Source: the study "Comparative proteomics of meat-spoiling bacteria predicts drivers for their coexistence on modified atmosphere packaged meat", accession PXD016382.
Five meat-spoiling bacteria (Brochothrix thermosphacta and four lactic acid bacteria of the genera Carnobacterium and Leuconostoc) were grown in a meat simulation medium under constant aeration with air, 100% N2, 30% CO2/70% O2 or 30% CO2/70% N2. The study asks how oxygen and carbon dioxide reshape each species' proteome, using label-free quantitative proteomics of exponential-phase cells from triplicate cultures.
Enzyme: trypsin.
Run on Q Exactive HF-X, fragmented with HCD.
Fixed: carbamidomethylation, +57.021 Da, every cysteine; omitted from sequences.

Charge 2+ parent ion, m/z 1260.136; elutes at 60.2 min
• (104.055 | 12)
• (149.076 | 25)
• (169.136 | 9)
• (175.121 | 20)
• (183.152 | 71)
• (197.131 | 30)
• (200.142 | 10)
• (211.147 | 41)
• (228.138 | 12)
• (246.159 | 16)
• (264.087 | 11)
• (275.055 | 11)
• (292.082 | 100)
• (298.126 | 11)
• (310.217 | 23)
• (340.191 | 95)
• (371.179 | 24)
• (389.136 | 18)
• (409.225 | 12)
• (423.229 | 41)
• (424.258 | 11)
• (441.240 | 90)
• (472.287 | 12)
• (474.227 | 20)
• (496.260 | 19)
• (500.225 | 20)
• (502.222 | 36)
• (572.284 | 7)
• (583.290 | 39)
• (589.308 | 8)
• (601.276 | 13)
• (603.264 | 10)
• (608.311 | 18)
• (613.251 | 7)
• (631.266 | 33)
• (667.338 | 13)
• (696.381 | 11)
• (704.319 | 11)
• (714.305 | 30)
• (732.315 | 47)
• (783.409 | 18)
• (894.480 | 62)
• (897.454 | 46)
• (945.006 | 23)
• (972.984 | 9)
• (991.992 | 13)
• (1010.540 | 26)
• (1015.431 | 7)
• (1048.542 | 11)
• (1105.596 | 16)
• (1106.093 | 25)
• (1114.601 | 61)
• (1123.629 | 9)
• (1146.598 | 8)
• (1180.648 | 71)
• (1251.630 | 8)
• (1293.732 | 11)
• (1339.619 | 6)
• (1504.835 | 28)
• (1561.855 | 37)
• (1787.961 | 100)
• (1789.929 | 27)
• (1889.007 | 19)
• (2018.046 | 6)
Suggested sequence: MCPIETPEGPNIGLINSLSSYAR (high)
Modified residues: only the fixed ones
Elemental formula: C108H175N29O36S2
Monoisotopic mass: 2518.2196 Da
Intensity explained: 83%
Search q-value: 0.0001
Neutral mass: 2518.257 Da
Residues whose order the peaks leave open: M1-C2, P7-E8, P10-N11
What each peak is:
175.121: y1 +R
246.159: y2 +A
409.225: y3 +Y
496.260: y4 +S
583.290: y5 +S
696.381: y6 +L
783.409: y7 +S
897.454: y8 +N
1010.540: y9 +I
1123.629: y10 +L
1180.648: y11 +G
1293.732: y12 +I
1504.835: y14 +PN
1561.855: y15 +G
1787.961: y17 +PE
894.480: y17 2+
1889.007: y18 +T
945.006: y18 2+
2018.046: y19 +E
1114.601: y21 2+ +PI
292.082: b2 +MC
389.136: b3 +P
502.222: b4 +I
631.266: b5 +E
732.315: b6 +T
1015.431: b9 +PEG
1339.619: b12 +PNI
1106.093: y21-NH3 2+
613.251: b5-H2O
714.305: b6-H2O
264.087: a2
474.227: a4
704.319: a6
1251.630: prec-NH3 2+
183.152: PI-CO internal
200.142: NI-CO internal
211.147: PI internal
228.138: NI internal
340.191: PIE internal
371.179: CPI internal
441.240: PIET internal
500.225: CPIE internal
608.311: PEGPNI internal
667.338: PIETPE internal
104.055: Imm-M